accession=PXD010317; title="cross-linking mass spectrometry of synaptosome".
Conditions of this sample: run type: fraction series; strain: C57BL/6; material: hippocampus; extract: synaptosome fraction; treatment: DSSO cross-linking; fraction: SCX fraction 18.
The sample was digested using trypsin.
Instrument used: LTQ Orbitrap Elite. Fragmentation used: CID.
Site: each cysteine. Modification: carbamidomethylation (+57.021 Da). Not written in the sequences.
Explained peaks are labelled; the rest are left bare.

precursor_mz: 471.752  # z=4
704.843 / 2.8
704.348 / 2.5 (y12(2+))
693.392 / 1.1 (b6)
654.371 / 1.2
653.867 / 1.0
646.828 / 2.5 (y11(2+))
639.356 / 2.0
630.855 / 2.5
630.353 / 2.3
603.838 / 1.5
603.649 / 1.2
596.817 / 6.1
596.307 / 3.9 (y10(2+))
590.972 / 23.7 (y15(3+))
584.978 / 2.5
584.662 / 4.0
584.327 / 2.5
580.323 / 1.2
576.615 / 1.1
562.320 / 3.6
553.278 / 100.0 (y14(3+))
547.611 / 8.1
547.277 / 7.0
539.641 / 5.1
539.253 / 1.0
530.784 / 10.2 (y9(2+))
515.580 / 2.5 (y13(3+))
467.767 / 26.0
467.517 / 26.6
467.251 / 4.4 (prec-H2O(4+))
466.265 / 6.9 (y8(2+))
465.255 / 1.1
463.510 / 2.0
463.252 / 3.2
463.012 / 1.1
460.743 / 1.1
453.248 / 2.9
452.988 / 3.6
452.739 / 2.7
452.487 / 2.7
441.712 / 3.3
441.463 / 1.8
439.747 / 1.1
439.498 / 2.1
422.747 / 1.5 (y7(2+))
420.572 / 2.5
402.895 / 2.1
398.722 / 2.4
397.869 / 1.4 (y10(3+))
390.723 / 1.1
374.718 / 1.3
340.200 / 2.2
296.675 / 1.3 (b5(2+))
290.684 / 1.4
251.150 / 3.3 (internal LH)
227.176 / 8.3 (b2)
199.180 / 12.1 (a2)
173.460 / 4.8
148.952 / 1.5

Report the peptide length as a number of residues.
16 amino acid residues.

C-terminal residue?
K, that is, lysine.

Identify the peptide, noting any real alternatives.
- IILHN[Deamidated]TMESLLERGEK	very high, 98%

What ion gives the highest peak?
For m/z 553.278, the assignment is y14(3+): the last 14 residues (LHNTMESLLERGEK), charge 3+.